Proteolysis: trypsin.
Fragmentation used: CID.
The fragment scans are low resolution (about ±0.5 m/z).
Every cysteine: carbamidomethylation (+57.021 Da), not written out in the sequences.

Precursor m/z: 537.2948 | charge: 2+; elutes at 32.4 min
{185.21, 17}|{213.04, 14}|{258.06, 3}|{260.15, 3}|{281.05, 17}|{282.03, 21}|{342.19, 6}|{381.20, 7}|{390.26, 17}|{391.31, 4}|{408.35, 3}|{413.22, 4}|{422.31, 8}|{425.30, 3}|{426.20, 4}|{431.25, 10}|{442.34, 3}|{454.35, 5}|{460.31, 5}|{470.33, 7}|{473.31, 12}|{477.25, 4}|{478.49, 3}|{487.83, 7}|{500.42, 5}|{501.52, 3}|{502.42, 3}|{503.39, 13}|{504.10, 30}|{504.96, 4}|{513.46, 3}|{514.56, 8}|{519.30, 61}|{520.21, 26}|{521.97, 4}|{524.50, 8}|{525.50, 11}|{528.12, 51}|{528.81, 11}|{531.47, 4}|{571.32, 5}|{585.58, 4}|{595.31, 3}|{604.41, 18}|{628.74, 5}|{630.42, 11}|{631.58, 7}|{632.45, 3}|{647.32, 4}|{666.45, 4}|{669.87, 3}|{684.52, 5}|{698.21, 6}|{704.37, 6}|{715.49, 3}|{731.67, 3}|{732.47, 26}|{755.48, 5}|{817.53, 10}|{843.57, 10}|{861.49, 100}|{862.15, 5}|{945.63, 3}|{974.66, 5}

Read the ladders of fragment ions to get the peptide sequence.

Precursor record: m/z 537.2948 | charge 2+ | neutral mass 1072.575 Da.

y ions in order from the C-terminus, measured from water plus a proton (19.018):
y ion 390.26: +371.24 = a gap, left open
y ion 503.39: +113.13 = L/I
y ion 604.41: +101.02 = T
y ion 732.47: +128.06 = K/Q
y ion 861.49: +129.02 = E
y ion 974.66: +113.17 = L/I
MH+ - last y ion: 98.92 = V

b series | from N-terminus | start H+ (1.007):
b ion 342.19: +341.18 = a gap, left open
b ion 470.33: +128.14 = K/Q
b ion 571.32: +100.99 = T
b ion 684.52: +113.20 = L/I
Last b ion to MH+ minus water: 371.05 = a gap, left open

Result: VLE(K/Q)TL[gap 371.24], incomplete where a mass is shown. Each L may be isoleucine.

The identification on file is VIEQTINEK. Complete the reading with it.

- NEK: calculated 371.180, observed 371.24
The whole peptide comes to 1072.576 Da, against 1072.575 measured.

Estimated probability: 99%
Peaks accounted for: 861.49 y7, 528.12 parent-H2O 2+, 732.47 y6, 604.41 y5, 390.26 y3, 185.21 a2, 503.39 y4, 843.57 y7-H2O, 431.25 y7 2+, 487.83 y8 2+, 470.33 b4, 342.19 b3, 684.52 b6, 974.66 y8, 571.32 b5, 666.45 b6-H2O, 391.31 y3 iso1, 442.34 a4, 715.49 y6-NH3